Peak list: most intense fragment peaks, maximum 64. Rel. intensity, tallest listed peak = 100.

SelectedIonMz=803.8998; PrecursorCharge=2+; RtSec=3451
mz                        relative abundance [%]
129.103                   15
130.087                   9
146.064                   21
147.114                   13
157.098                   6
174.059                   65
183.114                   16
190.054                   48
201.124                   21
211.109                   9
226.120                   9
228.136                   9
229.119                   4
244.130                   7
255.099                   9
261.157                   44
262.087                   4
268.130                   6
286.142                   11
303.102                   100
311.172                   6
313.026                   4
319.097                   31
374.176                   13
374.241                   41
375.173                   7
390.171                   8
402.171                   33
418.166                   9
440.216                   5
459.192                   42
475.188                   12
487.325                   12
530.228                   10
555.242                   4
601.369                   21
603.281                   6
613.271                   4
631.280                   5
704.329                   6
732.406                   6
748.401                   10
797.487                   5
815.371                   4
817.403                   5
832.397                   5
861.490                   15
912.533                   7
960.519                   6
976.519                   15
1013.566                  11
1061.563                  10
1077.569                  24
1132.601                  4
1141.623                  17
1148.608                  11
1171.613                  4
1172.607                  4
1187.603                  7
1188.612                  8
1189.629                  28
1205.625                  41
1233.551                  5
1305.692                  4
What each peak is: [(129.103, "y1-18"), (130.087, "y1-17"), (146.064, "a1"), (147.114, "y1"), (157.098, "int. VG"), (174.059, "b1"), (201.124, "int. EV-28"), (211.109, "int. EV-18"), (228.136, "int. NI"), (229.119, "int. EV"), (244.130, "y2-17"), (261.157, "y2"), (262.087, "int. M[+15.9949]N"), (268.130, "int. EVG-18"), (286.142, "int. EVG"), (303.102, "b2"), (374.176, "a3"), (374.241, "y3"), (375.173, "int. LM[+15.9949]N"), (402.171, "b3"), (459.192, "b4"), (487.325, "y4"), (530.228, "b5"), (601.369, "y5"), (603.281, "a6"), (613.271, "b6-18"), (631.280, "b6"), (748.401, "y6"), (797.487, "y7-64"), (861.490, "y7"), (976.519, "y8"), (1013.566, "y9-64"), (1077.569, "y9"), (1141.623, "y11-64"), (1148.608, "y10"), (1205.625, "y11"), (1233.551, "b11")]
Leading candidate: [+42.0106]-MEVGATDLM[+15.9949]NILNK (0.99)
Molecular formula: C67H115N17O24S2
Calculated mass: 1605.7742 Da
Precursor mass error: +6.7 ppm
Matched intensity: 72%
Protein match: Calpain small subunit 2 (CAPNS2, Q96L46)
Location: 93-106
Observed mass: 1605.785 Da
Order not shown by the fragments: none

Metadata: Taxon: Homo sapiens. Fragmentation was carried out by HCD.